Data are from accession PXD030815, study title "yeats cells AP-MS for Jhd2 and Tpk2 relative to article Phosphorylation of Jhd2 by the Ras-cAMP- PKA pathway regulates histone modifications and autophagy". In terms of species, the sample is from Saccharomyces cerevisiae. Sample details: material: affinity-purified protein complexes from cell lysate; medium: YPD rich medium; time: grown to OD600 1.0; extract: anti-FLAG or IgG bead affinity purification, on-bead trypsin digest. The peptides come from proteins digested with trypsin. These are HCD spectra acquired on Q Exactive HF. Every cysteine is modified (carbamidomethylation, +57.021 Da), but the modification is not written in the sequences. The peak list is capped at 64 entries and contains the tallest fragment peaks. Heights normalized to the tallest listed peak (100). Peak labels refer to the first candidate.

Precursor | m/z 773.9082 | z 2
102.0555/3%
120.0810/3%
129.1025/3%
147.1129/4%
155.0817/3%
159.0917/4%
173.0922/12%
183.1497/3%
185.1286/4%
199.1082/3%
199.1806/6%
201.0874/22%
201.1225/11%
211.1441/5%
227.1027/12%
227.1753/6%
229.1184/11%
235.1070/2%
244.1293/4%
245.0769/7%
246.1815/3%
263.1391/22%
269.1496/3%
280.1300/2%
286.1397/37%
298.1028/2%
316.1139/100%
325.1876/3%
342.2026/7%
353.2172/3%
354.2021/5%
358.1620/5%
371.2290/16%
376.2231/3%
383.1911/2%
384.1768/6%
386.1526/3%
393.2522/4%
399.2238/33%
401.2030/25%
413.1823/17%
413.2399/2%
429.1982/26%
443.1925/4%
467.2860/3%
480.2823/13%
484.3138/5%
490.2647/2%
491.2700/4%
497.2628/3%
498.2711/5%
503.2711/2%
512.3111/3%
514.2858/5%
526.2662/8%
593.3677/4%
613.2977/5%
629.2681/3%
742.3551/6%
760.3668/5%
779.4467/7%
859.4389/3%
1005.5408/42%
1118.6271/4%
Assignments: {"y1 +K": 147.1129, "y2 +V": 246.1815, "y3 +F": 393.2522, "y4 +S": 480.2823, "y5 +L": 593.3677, "y6 +W": 779.4467, "y8 +PE": 1005.5408, "y8(2+)": 503.2711, "y9 +I": 1118.6271, "b2 +AE": 201.0874, "b3 +D": 316.1139, "b4 +L": 429.1982, "y1-H2O": 129.1025, "y3-NH3": 376.2231, "b3-H2O": 298.1028, "a2": 173.0922, "a4": 401.2030, "internal-IP-CO": 183.1497, "internal-PE-CO": 199.1082, "internal-LI-CO": 199.1806, "internal-LS": 201.1225, "internal-IP": 211.1441, "internal-PE": 227.1027, "internal-LI": 227.1753, "internal-DL": 229.1184, "internal-SF": 235.1070, "internal-ED": 245.0769, "internal-DLI": 342.2026, "internal-EDL": 358.1620, "internal-PEW": 413.1823, "internal-IPEW": 526.2662, "internal-PEWLS": 613.2977, "internal-PEWLSF": 760.3668, "imm. E": 102.0555, "imm. F": 120.0810, "imm. W": 159.0917}
Proposed peptides: {"AEDLIPEWLSFVK": "very strong, 99%"}
Modifications: none | Chemical formula: C74H111N15O21 | Calculated mass: 1545.8079 Da | Precursor mass error: -3.9 ppm | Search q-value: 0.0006 | Stretches of unproven order: A1-E2, P6-E7